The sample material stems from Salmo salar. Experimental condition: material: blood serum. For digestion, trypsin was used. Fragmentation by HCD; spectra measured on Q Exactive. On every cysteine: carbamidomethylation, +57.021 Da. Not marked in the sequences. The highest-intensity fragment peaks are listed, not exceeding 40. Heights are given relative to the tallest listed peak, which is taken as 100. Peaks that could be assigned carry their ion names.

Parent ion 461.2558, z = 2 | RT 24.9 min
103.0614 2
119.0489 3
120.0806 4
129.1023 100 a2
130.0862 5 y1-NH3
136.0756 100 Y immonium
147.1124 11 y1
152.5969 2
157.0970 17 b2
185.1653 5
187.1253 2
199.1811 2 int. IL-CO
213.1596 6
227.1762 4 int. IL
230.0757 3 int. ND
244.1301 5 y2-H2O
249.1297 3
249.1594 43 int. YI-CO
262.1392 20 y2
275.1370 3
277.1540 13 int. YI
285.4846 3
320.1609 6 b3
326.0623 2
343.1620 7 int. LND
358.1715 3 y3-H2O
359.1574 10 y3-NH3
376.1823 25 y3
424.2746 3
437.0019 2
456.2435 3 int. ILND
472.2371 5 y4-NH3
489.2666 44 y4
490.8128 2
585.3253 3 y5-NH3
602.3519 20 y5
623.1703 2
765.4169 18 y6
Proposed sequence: GVYILNDK (prob. 0.99)
Formula: C42H68N10O13; Precursor mass error: +0.3 ppm; Bond coverage: 6 of 7; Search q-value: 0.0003; Measured neutral mass: 920.497 Da